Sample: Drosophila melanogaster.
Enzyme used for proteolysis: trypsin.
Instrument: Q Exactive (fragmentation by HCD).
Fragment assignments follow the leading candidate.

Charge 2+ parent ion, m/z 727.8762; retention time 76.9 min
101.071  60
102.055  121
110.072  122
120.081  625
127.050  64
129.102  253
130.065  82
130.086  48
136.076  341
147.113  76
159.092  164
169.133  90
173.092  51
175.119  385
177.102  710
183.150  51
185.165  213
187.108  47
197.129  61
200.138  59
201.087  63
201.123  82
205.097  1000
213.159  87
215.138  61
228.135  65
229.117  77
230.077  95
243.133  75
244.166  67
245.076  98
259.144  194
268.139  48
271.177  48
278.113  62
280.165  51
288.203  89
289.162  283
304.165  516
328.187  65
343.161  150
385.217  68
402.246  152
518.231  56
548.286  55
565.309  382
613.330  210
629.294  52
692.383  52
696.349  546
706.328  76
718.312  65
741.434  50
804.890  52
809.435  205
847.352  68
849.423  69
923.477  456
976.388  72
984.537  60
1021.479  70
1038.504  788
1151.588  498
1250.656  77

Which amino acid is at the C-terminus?
That is arginine (R).

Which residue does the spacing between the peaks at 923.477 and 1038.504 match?
The step is 115.027; aspartate (D) has residue mass 115.027 and matches it.

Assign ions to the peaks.
y1 +R 175.119; y2 +I 288.203; y3 +N 402.246; y4 +Y 565.309; y5 +M 696.349; y6 +L 809.435; y7 +N 923.477; y8 +D 1038.504; y9 +I 1151.588; y10 +V 1250.656; b2 +GF 205.097; b3 +V 304.165; y2-NH3 271.177; y3-NH3 385.217; y4-NH3 548.286; y8-NH3 1021.479; b6-NH3 629.294; a2 177.102; internal VI-CO 185.165; internal NL-CO 200.138; internal ID-CO 201.123; internal VI 213.159; internal NL 228.135; internal ID 229.117; internal DN 230.077; internal YN 278.113; internal VID 328.187; internal IDN 343.161; Imm-F 120.081; Imm-Y 136.076

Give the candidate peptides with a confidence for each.
GFVIDNLMYNIR - confident, 99%

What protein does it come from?
Uncharacterized protein, isoform A (Dmel\CG7692, Q9VVF8), residues 249 to 260; number of other genes with the same peptide: 1.

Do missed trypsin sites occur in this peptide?
There are none.

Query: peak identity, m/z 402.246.
Identity of m/z 402.246: y3 - the last 3 residues (NIR), charge 1+.